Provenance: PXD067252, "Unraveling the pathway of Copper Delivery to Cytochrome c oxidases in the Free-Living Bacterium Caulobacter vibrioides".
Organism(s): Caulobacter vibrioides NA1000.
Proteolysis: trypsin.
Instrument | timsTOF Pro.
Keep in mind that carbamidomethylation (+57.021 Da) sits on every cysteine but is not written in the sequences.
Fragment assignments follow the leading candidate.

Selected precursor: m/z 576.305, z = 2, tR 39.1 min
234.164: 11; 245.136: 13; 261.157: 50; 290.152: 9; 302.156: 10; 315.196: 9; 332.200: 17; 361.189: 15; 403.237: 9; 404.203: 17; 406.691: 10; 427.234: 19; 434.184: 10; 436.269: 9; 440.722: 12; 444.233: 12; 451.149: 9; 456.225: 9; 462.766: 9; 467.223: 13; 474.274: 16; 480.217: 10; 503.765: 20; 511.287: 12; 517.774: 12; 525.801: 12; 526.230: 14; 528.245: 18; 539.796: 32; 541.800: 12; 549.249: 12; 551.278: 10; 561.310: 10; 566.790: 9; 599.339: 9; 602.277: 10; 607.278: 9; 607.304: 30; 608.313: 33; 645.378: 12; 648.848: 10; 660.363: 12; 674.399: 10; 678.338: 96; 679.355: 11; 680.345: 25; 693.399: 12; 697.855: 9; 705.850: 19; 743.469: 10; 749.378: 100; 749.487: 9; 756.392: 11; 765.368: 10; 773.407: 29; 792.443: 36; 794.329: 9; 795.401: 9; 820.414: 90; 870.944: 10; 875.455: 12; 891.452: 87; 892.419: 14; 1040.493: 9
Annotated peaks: 261.157 is b2; 290.152 is int. FAA; 332.200 is b3; 361.189 is int. FAAA; 403.237 is b4; 474.274 is b5; 607.304 is y5; 678.338 is y6; 749.378 is y7; 820.414 is y8; 891.452 is y9
Plausible peptides:
1) LFAAAAGMFPR (99%)
Formula: C54H82N14O12S
Precursor neutral mass: 1150.595 Da
Residues whose order the peaks leave open: L1-F2, G7-R11